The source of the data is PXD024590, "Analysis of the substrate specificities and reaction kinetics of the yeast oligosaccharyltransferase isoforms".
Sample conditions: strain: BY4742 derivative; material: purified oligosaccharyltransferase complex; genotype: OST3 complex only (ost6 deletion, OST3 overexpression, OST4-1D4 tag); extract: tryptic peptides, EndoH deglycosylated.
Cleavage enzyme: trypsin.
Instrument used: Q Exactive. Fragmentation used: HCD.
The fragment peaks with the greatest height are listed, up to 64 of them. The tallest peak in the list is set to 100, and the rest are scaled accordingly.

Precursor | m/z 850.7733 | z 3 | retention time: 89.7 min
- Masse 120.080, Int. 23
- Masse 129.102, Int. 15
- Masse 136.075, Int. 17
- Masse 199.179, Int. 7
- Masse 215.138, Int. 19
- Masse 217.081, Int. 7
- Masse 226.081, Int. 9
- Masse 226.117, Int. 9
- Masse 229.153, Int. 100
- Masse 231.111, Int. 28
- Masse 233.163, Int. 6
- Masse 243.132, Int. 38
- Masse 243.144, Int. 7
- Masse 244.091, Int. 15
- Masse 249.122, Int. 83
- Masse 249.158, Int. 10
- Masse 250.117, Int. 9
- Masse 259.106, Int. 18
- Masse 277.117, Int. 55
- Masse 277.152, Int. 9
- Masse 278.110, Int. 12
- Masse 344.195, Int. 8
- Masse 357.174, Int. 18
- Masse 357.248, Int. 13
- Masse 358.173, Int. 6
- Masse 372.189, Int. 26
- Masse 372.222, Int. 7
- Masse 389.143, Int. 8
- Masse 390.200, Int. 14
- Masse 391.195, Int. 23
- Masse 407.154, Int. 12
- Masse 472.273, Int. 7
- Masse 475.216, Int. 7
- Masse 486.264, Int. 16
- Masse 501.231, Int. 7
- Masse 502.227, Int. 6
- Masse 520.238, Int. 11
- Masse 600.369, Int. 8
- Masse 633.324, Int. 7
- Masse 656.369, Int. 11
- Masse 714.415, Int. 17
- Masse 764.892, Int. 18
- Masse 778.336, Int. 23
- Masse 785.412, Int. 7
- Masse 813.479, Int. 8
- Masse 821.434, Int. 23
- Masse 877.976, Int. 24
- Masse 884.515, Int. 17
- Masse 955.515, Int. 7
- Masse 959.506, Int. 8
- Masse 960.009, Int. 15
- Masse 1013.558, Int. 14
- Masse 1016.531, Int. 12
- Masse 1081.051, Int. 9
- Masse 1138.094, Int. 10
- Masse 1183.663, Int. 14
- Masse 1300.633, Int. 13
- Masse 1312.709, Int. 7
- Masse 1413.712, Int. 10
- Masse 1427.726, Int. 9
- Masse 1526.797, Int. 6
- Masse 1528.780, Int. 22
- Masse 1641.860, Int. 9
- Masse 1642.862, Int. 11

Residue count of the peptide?
Number of residues: 22.

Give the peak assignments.
imm F = 120.08, imm Y = 136.08, int. LT = 215.14, int. TD = 217.08, int. EN-18 = 226.08, y2 = 229.15, int. LE = 243.13, int. NK = 243.14, int. EN = 244.09, a2 = 249.12, int. YL-28 = 249.16, int. NY-28 = 250.12, b2-18 = 259.11, b2 = 277.12, int. YL = 277.15, int. NY = 278.11, int. LEN = 357.17, y3 = 357.25, int. NKD = 358.17, b3-18 = 372.19, int. KDK = 372.22, int. ENY-18 = 389.14, b3 = 390.20, int. NYL = 391.20, int. ENY = 407.15, y4 = 472.27, int. NKDK = 486.26, b4-18 = 501.23, int. LENY = 520.24, y5 = 600.37, y6 = 714.42, y14^2 = 764.89, b6-18 = 778.34, y7 = 813.48, y15^2 = 821.43, y16^2 = 877.98, y8 = 884.52, y17^2 = 959.51, y17^2 13C = 960.01, y9 = 1013.56, y18^2 = 1016.53, y19^2 = 1081.05, y11 = 1183.66, y12 = 1312.71, y13 = 1427.73, y14 = 1528.78, y15 = 1641.86, y15 13C = 1642.86

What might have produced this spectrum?
EFLENYLLTDEGLEAVNKDKPL
Match probability: 99%

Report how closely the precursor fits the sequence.
Taking 850.7706 as the calculated m/z, the error equals +3.1 ppm.

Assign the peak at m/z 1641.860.
m/z 1641.860, ion y15, the last 15 residues (LTDEGLEAVNKDKPL), charge 1+.

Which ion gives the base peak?
The peak at m/z 229.153 is assigned to y2, which represents the last 2 residues (PL), charge 1+.